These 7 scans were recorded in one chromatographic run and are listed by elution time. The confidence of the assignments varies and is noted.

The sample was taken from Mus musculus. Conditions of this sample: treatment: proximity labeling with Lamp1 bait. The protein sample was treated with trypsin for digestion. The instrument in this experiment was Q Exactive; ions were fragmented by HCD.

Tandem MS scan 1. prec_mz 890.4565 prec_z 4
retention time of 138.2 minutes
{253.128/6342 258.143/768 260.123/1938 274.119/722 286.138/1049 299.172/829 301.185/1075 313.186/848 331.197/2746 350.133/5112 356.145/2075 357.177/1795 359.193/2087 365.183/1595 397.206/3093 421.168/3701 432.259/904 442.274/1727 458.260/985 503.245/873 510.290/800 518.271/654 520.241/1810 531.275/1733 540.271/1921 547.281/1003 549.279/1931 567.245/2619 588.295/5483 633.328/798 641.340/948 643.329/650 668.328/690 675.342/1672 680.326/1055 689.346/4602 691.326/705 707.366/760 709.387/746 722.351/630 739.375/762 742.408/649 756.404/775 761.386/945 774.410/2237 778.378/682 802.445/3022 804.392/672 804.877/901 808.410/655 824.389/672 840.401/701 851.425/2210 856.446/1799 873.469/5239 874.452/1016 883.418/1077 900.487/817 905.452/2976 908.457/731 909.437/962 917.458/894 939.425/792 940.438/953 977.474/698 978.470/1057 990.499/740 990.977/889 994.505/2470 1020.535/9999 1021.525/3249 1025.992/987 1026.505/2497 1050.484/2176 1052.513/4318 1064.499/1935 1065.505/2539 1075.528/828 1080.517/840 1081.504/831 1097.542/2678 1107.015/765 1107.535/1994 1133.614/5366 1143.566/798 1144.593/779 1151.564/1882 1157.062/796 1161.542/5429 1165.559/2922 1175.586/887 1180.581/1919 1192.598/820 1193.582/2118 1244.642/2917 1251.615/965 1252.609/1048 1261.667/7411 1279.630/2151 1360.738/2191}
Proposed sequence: QSKPVTTPEEIAQVATISAN[Deamidated]GDKDIGNIISDAM[Oxidation]K
P(correct): 0.60
Competing matches: QSKPVTTPEEIAQVATISANGDKDIGN[Deamidated]IISDAM[Oxidation]K (confidence 0.25); none of these (confidence 0.15)
Peak labels, taking the likeliest candidate:
mz,ion
301.185,y3-64
365.183,y3
397.206,y7(2+)
503.245,y5-64
540.271,b10-18(2+)
549.279,b10(2+)
567.245,y5
588.295,y11-17(2+)
641.340,b12(2+)
680.326,y6
742.408,b7
804.392,y15(2+)
874.452,prec-64(4+)
883.418,y17(2+)
990.499,y19(2+)
1025.992,y20(2+)
1075.528,y21(2+)
1080.517,b10-17
1097.542,b10
1175.586,b23-17(2+)
1192.598,y11
1193.582,b11-17

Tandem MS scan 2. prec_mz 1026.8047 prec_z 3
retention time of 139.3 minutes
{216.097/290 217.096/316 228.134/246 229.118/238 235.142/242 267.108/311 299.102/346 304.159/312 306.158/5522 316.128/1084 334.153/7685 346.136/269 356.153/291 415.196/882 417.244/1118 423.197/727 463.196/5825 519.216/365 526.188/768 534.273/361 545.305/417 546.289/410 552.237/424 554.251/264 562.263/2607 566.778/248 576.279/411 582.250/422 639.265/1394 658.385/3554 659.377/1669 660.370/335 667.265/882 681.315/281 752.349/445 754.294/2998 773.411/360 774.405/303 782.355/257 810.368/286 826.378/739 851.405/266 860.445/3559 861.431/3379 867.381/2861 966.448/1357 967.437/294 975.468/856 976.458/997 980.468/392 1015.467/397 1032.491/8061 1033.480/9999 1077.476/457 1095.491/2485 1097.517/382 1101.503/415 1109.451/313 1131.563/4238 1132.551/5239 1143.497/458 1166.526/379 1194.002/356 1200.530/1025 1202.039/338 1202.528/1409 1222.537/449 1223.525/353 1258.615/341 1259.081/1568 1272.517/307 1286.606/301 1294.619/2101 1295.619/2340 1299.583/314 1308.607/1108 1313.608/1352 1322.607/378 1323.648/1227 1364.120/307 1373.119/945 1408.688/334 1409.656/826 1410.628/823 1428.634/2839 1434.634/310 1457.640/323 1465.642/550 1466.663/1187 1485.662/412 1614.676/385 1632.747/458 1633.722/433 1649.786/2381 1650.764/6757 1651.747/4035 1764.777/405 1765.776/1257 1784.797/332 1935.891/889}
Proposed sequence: FWEVISDEHGIDPSGN[Deamidated]YVGDSDLQLER
P(correct): 0.80
Competing matches: FWEVISDEHGIDPSGNYVGDSDLQ[Deamidated]LER (confidence 0.15)
Peak labels, taking the likeliest candidate:
mz,ion
229.118,int EV
267.108,int EH
304.159,y2
306.158,a2
316.128,int WE
334.153,b2
415.196,int WEV
417.244,y3
423.197,int HGID
463.196,b3
545.305,y4
562.263,b4
658.385,y5
773.411,y6
826.378,b15-18(2+)
860.445,y7
975.468,y8
1015.467,y9-17
1032.491,y9
1101.503,y20(2+)
1131.563,y10
1143.497,b9
1194.002,y22-17(2+)
1200.530,b10
1202.528,y22(2+)
1259.081,y23(2+)
1294.619,y11
1295.619,b11-18
1299.583,y24-18(2+)
1308.607,y24(2+)
1313.608,b11
1364.120,y25-18(2+)
1373.119,y25(2+)
1409.656,y12
1410.628,b12-18
1428.634,b12
1457.640,y26-17(2+)
1466.663,y13
1632.747,y15-18
1633.722,y15-17
1650.764,y15
1651.747,b15-18
1765.776,y16
1935.891,y18

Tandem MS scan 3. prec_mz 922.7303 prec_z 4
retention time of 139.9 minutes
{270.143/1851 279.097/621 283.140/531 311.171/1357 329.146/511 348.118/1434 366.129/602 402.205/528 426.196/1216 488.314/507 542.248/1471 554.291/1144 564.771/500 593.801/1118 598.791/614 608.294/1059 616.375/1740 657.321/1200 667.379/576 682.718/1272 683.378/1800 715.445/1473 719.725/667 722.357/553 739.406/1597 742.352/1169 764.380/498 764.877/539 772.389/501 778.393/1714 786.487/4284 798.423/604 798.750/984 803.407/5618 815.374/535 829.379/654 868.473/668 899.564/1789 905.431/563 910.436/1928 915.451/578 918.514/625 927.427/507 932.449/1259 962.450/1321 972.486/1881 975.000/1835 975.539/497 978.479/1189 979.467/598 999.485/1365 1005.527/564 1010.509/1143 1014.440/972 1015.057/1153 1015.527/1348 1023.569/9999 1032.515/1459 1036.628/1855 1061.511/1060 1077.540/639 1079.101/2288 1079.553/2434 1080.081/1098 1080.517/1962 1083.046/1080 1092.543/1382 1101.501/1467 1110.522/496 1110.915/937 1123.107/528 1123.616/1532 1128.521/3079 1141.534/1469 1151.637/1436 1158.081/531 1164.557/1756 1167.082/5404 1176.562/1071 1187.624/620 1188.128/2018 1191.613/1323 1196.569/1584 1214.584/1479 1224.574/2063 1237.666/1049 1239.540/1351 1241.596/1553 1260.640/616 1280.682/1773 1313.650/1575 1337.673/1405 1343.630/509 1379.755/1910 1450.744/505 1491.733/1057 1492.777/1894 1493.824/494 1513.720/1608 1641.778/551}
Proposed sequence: SSLATM[Oxidation]AHAQSLVEAQ[Deamidated]PNVDKLVEDHLAVQSLIR
P(correct): 0.60
Competing matches: SSLATM[Oxidation]AHAQSLVEAQPN[Deamidated]VDKLVEDHLAVQSLIR (confidence 0.15); SSLATM[Oxidation]AHAQSLVEAQPNVDKLVEDHLAVQSLIR isolated at M+1 (confidence 0.05); none of these (confidence 0.20)
Peak labels, taking the likeliest candidate:
mz,ion
270.143,b3-18
311.171,int PNV
329.146,int NVD
426.196,int PNVD
488.314,y4
542.248,b11-18(2+)
554.291,int PNVDK
598.791,b12-18(2+)
616.375,y5
657.321,b13(2+)
667.379,int PNVDKL
682.718,y18(3+)
715.445,y6
786.487,y7
803.407,b23(3+)
815.374,b8
868.473,y15(2+)
899.564,y8
927.427,b18(2+)
1015.057,y18-17(2+)
1023.569,y18(2+)
1036.628,y9
1079.101,y19-18(2+)
1101.501,b11
1123.616,y20(2+)
1151.637,y10
1188.128,y21(2+)
1196.569,b12-18
1214.584,b12
1237.666,y22(2+)
1260.640,b24-17(2+)
1280.682,y11
1313.650,b13
1379.755,y12
1513.720,b15

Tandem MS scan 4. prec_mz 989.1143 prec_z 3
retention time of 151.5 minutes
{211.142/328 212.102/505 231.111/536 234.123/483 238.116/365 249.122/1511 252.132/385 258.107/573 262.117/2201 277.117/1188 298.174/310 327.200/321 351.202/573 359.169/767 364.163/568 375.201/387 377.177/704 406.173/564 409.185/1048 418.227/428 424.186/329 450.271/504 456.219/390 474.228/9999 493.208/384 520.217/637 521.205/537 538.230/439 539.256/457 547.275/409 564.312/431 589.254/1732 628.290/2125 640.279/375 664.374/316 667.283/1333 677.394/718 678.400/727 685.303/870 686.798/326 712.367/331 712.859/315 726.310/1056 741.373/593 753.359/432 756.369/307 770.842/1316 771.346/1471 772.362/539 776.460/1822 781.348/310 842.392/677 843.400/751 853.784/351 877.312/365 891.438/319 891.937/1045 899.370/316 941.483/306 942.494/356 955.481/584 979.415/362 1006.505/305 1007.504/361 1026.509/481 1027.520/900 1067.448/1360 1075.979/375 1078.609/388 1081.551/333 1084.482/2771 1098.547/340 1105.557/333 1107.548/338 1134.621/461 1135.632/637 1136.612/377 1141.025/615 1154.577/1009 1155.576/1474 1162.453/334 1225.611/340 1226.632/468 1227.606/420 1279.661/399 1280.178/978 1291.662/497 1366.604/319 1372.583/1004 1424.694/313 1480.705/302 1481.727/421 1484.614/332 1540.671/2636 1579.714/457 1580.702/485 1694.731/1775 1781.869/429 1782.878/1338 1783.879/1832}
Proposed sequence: EFFNFLPLSSQDPAPIREC[Trioxidation]HDPSDR
P(correct): 0.90
Share of listed intensity explained: 52%; Stretches of unproven order: E1-F2, P7-L8, S9-D12, P13-A14, P15-I16, R17-E18, S23-R25
Peak labels:
mz,ion
211.142,int LP
234.123,int FN-28
249.122,a2
262.117,int FN
277.117,b2
298.174,int PLS
359.169,y3-18
375.201,int NFL
377.177,y3
406.173,b3-18
409.185,int FFN
424.186,b3
456.219,y4-18
474.228,y4
520.217,b4-18
521.205,b4-17
538.230,b4
589.254,y5
628.290,int PLSSQD
664.374,int PAPIRE
667.283,b5-18
685.303,b5
686.798,y11(2+)
726.310,y6
770.842,y13(2+)
771.346,y13(2+) 13C
781.348,b6-17
877.312,y7
979.415,y17(2+)
1075.979,y19-17(2+)
1084.482,y19(2+)
1141.025,y20(2+)
1162.453,y9
1372.583,y11
1540.671,y13

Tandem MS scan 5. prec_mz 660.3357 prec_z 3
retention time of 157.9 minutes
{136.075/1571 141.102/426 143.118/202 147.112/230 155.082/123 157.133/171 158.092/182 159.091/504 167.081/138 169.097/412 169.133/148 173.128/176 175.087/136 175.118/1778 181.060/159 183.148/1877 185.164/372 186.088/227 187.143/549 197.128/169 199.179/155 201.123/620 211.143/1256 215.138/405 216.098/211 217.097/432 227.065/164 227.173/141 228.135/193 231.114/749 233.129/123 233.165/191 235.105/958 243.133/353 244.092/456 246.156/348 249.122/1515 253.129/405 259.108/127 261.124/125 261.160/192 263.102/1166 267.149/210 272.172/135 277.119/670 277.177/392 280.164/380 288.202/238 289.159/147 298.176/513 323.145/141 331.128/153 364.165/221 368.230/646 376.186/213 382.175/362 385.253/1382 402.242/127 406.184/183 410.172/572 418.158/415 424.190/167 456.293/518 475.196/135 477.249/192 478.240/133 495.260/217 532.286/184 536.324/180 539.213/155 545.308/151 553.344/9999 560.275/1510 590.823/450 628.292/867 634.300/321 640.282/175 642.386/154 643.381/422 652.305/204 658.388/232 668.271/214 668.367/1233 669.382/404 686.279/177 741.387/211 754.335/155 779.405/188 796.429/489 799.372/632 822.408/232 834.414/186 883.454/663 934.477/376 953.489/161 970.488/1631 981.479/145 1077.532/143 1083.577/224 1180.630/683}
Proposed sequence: EFFN[Deamidated]FLPLSSQDPAPIR
P(correct): 0.99
Share of listed intensity explained: 69%; Stretches of unproven order: E1-F2
Peak labels:
mz,ion
141.102,int PA-28
158.092,y1-17
169.097,int PA
173.128,int LS-28
175.118,y1
183.148,int LP-28
201.123,int LS
211.143,int LP
216.098,int SQ
233.165,int FL-28
235.105,int FN[Deamidated]-28
244.092,int QD
249.122,a2
259.108,b2-18
261.160,int FL
263.102,int FN[Deamidated]
277.119,b2
277.177,y5(2+)
280.164,int PLS-18
288.202,y2
298.176,int PLS
368.230,y3-17
376.186,int N[Deamidated]FL
385.253,y3
406.184,b3-18
410.172,int FFN[Deamidated]
418.158,int SSQD
424.190,b3
456.293,y4
536.324,y5-17
539.213,b4
553.344,y5
590.823,y11(2+)
628.292,int PLSSQD
668.271,b5-18
668.367,y6
686.279,b5
779.405,y7-17
796.429,y7
799.372,b6
883.454,y8
970.488,y9
1083.577,y10
1180.630,y11

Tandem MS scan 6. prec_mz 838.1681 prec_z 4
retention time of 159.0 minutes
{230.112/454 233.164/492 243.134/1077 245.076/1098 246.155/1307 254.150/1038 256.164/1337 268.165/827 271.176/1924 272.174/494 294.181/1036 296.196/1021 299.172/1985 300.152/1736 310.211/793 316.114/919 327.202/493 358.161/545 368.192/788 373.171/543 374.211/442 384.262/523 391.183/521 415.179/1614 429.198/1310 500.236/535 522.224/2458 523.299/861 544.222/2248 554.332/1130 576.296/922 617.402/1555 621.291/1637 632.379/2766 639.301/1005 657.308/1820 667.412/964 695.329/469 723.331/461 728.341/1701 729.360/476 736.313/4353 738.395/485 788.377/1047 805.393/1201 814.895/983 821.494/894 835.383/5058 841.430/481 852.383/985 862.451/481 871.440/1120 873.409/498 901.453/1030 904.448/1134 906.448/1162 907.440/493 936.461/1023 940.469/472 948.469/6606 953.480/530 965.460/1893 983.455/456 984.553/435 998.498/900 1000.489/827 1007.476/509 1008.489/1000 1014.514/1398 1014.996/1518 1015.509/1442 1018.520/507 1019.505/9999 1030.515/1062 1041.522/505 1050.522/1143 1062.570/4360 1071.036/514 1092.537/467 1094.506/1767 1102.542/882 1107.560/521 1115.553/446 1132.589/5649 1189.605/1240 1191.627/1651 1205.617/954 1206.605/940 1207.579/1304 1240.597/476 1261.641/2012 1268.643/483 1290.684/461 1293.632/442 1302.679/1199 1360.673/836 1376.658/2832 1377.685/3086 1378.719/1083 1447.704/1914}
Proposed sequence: VGVGAVGM[Oxidation]AC[Carbamidomethyl]AISILMKDLADELALVDVMEDK
P(correct): 0.50
Competing matches: VGVGAVGMAC[Carbamidomethyl]AISILM[Oxidation]KDLADELALVDVMEDK (confidence 0.40)
Peak labels, taking the likeliest candidate:
mz,ion
256.164,b3
316.114,int ADE
327.202,int VGAV
358.161,int DEL
373.171,y3-18
391.183,y3
415.179,int DLAD
429.198,int LADE
522.224,y4
621.291,y5
736.313,y6
835.383,y7
948.469,y8
1015.509,y18-18(2+)
1019.505,y9
1102.542,b12
1115.553,y10-17
1132.589,y10
1261.641,y11
1302.679,b14
1376.658,y12
1447.704,y13

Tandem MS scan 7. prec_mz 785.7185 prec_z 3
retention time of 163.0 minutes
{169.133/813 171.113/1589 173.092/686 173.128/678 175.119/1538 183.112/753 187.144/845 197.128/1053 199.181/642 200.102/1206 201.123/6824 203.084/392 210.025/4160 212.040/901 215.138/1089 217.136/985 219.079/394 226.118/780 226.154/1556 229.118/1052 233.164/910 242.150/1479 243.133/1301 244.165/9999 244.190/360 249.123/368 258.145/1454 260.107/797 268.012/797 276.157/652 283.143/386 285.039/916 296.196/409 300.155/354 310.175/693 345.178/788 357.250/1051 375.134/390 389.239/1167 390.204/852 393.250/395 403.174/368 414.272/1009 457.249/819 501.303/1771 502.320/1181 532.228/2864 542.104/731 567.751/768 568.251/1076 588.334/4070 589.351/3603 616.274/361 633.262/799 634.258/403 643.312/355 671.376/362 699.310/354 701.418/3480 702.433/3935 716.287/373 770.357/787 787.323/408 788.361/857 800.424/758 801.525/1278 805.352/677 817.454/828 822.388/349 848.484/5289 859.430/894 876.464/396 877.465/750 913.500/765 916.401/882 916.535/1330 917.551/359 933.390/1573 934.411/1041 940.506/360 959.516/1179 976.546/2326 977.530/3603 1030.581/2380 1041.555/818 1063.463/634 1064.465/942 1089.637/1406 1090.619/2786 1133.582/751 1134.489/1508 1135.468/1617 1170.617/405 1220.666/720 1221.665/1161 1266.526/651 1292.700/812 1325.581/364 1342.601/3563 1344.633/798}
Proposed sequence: VAMQDATAQM[Oxidation]AMLQ[Deamidated]FISSGLPK
P(correct): 0.95
Share of listed intensity explained: 38%; Stretches of unproven order: V1-A2, M3-A6, T7-A8, Q9-M10, P21-K22
Peak labels:
mz,ion
171.113,b2
226.154,y2-18
242.150,y5-18(2+)
244.165,y2
258.145,int SGL
345.178,int ISSG
357.250,y3
375.134,int MQD
390.204,int LQ[Deamidated]F
414.272,y4
501.303,y5
588.334,y6
616.274,b6
699.310,b7-18
701.418,y7
770.357,b8-18
788.361,b8
848.484,y8
959.516,y9-18
977.530,y9
1063.463,b10
1090.619,y10
1134.489,b11
1221.665,y11
1292.700,y12